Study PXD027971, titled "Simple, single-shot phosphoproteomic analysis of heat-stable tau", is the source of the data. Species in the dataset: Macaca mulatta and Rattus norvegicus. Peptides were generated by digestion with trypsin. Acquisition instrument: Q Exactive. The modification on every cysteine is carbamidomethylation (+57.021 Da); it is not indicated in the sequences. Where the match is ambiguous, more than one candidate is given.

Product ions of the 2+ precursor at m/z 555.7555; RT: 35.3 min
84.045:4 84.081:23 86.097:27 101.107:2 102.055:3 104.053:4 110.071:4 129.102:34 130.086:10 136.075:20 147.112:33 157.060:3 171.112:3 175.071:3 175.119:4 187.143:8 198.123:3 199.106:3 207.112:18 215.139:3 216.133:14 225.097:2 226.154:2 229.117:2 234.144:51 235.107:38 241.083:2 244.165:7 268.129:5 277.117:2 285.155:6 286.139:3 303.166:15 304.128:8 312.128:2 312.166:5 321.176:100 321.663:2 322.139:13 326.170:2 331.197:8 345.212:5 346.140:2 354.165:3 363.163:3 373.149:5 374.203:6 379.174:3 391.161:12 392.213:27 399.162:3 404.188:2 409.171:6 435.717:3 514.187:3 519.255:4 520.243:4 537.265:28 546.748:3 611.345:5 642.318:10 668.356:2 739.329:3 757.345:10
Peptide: [Gln->pyro-Glu]-QELDSSHSPK 0.99
PTMs: cyclisation to pyroglutamate on the N-terminus | Molecular formula: C46H71N13O19 | Monoisotopic mass: 1109.4989 Da | Explained intensity: 31% | Cleavages seen: 6 of 9 | Protein: Protein piccolo (PCLO, F7HKA9) | Species: Macaca mulatta | Neutral mass: 1109.496 Da | Residues whose order the peaks leave open: Q1-E2, S5-H7
Peak labels: 84.045 [a1]; 84.081 [imm. K-NH3]; 86.097 [imm. L/I]; 101.107 [imm. K]; 102.055 [imm. E]; 110.071 [imm. H]; 129.102 [y1-H2O]; 130.086 [y1-NH3]; 147.112 [y1]; 226.154 [y2-H2O]; 241.083 [b2]; 244.165 [y2]; 312.128 [int(SSH)]; 321.663 [y6^2+]; 326.170 [a3]; 331.197 [y3]; 354.165 [b3]; 379.174 [y7^2+]; 399.162 [int(SSHS)]; 435.717 [y8^2+]; 546.748 [precursor-H2O^2+]; 642.318 [y6]; 739.329 [y7-H2O]; 757.345 [y7]